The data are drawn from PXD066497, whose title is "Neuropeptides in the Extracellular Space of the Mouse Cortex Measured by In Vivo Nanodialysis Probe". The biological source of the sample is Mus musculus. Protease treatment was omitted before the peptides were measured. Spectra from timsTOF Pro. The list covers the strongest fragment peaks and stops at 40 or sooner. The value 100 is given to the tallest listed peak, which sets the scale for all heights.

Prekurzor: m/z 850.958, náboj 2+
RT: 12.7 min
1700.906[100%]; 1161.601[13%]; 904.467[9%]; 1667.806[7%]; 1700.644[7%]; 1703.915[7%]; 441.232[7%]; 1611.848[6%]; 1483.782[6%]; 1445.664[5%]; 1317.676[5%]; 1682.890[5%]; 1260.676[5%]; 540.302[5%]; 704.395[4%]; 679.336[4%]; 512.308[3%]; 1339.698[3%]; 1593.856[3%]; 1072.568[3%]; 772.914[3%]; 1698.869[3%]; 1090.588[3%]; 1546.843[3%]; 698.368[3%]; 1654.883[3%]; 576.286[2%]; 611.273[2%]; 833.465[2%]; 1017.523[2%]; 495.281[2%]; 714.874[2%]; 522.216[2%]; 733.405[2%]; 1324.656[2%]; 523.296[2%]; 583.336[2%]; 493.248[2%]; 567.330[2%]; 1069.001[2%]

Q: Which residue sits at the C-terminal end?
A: A (alanine).

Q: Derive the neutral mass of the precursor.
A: By the relation M = (m/z − 1.00728) × 2, M is 1699.901 Da.

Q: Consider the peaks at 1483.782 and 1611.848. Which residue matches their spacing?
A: The separation is 128.066, consistent with glutamine (Q) at residue mass 128.059.

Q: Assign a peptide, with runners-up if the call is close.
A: GVVQGVASVAEKTKEQA (99%)

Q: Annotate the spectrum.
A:
  576.29 y5
  704.40 y6
  904.47 y8
  1090.59 y10
  1161.60 y11
  1260.68 y12
  1317.68 y13
  772.91 y15^2
  540.30 b6
  698.37 b8
  1483.78 b15
  1611.85 b16
  1072.57 y10-H2O
  714.87 y14-NH3^2
  523.30 b6-NH3
  733.41 b15-H2O^2
  1593.86 b16-H2O
  1700.91 precursor

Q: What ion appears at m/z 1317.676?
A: m/z 1317.676: y13, the last 13 residues (GVASVAEKTKEQA), charge 1+.

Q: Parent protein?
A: Beta-synuclein (Sncb, Q91ZZ3), residues 46 to 62.